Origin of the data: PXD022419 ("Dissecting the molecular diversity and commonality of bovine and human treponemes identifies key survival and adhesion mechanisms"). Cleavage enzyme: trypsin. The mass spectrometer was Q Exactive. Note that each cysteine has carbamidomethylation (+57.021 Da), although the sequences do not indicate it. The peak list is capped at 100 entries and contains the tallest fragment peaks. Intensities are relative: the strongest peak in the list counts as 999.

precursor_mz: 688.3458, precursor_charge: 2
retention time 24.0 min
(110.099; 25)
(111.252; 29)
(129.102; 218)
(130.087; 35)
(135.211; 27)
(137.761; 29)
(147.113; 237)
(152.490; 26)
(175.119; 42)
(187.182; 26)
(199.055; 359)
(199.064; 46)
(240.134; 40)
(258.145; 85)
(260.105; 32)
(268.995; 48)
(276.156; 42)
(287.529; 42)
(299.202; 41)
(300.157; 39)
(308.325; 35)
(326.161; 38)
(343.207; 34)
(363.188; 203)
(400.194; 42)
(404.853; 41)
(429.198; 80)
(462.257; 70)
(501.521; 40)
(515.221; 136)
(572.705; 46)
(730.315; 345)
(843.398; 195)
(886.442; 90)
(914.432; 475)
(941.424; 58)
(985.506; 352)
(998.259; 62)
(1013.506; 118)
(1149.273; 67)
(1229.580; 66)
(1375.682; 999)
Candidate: RAGDDASGLAVSEK, probability 99%
Monoisotopic mass: 1374.6739 Da
Error: +2.3 ppm
Backbone bonds with an ion: 8 of 13
Measured neutral mass: 1374.677 Da
Residues the ladder does not order: R1-D4, A6-G8
Peak labels:
129.102,y1-H2O
130.087,y1-NH3
147.113,y1
258.145,y2-H2O
276.156,y2
363.188,y3
400.194,b4
462.257,y4
515.221,b5
730.315,b8
843.398,b9
886.442,a10
914.432,b10
985.506,a11
1013.506,b11
1229.580,b13
1375.682,precursor